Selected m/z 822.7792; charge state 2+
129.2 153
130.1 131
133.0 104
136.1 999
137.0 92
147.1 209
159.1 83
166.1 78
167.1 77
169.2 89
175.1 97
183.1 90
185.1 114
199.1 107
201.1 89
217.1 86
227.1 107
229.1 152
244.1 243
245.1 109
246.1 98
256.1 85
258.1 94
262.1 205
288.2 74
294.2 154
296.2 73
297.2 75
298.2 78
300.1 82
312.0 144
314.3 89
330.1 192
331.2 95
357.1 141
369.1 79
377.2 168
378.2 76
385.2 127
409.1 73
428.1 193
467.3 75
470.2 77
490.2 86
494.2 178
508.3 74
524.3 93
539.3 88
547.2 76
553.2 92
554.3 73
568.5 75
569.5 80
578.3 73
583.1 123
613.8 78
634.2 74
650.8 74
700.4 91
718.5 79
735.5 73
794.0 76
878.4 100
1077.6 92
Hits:
#1 ADS(ph)EAS(ph)S(ph)GPLLDDK, 0.99
Molecular formula: C57H96N15O35P3
Explained intensity: 20%
Source protein: SLIT-ROBO Rho GTPase-activating protein 3 (Srgap3, Q812A2)
Position in protein: 815-828
Taxon: Mus musculus
Labelled peaks: y1 at 147.1 | y2 at 262.1 | y3 at 377.2 | y4 at 490.2 | y6 at 700.4 | y1-H2O at 129.2 | y2-H2O at 244.1 | b2-H2O at 169.2 | b3-H3PO4 at 256.1 | b4-H3PO4 at 385.2 | a2 at 159.1

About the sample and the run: The specimen is from Mus musculus. Instrument of acquisition: Orbitrap Fusion Lumos. Expect fragment mass errors of up to 0.5 m/z.